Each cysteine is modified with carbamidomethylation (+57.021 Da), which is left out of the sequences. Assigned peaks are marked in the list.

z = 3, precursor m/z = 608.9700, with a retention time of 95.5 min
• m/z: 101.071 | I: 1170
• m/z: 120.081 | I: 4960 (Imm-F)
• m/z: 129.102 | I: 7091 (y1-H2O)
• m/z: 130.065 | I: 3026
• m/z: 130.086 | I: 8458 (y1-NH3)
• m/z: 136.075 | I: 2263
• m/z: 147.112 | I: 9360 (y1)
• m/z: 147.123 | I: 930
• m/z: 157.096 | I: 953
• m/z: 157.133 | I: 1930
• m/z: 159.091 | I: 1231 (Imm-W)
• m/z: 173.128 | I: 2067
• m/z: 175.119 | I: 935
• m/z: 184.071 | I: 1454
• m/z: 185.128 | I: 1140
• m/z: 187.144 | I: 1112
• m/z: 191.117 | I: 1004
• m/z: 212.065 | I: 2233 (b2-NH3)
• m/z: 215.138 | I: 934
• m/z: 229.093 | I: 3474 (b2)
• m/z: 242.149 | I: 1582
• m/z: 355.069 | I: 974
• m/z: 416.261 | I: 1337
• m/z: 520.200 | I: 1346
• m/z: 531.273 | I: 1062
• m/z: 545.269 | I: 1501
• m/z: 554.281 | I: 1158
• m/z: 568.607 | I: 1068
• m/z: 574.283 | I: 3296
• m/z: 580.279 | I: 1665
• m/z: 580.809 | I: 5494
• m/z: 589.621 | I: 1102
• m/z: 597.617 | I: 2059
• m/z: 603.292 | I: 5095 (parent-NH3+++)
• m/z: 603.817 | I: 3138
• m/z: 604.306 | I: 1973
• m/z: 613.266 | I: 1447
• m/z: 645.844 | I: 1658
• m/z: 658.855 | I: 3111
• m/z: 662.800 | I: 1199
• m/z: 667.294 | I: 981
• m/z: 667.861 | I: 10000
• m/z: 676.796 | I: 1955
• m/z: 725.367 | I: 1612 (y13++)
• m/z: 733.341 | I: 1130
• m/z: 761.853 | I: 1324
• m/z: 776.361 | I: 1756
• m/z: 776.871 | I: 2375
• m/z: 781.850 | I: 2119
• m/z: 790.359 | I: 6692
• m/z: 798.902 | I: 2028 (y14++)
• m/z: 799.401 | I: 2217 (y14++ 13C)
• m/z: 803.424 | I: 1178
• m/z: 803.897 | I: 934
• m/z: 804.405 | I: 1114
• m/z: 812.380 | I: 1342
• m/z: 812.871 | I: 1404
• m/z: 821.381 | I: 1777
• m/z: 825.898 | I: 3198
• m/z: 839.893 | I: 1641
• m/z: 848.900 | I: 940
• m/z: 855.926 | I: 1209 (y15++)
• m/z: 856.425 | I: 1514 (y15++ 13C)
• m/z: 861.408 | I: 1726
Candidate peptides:
* NNFDPLWNTLVLGGVK, carrying a calcium ion in place of two protons (+37.947 Da) at an undetermined site (30%)
Neutral mass: 1823.888 Da

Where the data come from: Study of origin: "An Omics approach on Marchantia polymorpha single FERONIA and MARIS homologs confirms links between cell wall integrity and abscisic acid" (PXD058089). Sample from Marchantia polymorpha. The sample: run type: fraction series; material: thallus with rhizoids; pooled conditions: Tak-1, Tak-2, Mpfer-1, Mpmri-1; extract: strong cation exchange fractionation; fraction: SCX fraction 8. Proteins were subjected to digestion with trypsin. Instrument and fragmentation method: Q Exactive Plus, HCD.